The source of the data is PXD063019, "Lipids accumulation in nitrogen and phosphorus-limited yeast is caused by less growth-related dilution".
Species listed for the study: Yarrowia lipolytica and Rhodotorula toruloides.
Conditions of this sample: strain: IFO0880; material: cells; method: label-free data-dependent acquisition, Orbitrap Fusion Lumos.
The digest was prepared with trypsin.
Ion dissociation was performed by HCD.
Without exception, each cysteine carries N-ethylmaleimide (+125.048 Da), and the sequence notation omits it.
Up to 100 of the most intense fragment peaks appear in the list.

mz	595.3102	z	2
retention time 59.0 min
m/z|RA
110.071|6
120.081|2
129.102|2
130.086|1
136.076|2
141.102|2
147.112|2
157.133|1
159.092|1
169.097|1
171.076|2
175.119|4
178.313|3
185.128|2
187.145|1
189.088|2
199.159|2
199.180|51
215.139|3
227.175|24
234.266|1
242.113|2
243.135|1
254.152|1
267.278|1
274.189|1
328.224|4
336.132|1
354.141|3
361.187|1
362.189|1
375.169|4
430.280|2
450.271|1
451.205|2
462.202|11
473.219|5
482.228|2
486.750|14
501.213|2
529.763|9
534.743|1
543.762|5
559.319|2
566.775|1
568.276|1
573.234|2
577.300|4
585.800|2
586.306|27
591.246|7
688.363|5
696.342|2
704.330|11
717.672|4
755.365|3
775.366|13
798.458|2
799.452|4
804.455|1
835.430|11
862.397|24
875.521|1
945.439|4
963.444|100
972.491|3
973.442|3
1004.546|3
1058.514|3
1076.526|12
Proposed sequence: LLTSALESCK, 99%
Modifications: only the fixed ones; Precursor error: -0.1 ppm; Share of listed intensity explained: 74%; Backbone bonds with an ion: 9 of 9; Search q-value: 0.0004; Observed mass: 1188.606 Da; Order not shown by the fragments: none
Fragment assignments:
147.11 → y1
375.17 → y2
462.20 → y3
591.25 → y4
704.33 → y5
775.37 → y6
862.40 → y7
963.44 → y8
482.23 → y8^2
1076.53 → y9
227.18 → b2
328.22 → b3
129.10 → y1-H2O
130.09 → y1-NH3
573.23 → y4-H2O
945.44 → y8-H2O
473.22 → y8-H2O^2
1058.51 → y9-H2O
529.76 → y9-H2O^2
199.18 → a2
586.31 → prec-H2O^2
157.13 → AL-CO internal
171.08 → TS-H2O internal
185.13 → AL internal
187.15 → LT-CO internal
189.09 → TS internal
215.14 → LT internal
243.14 → LE internal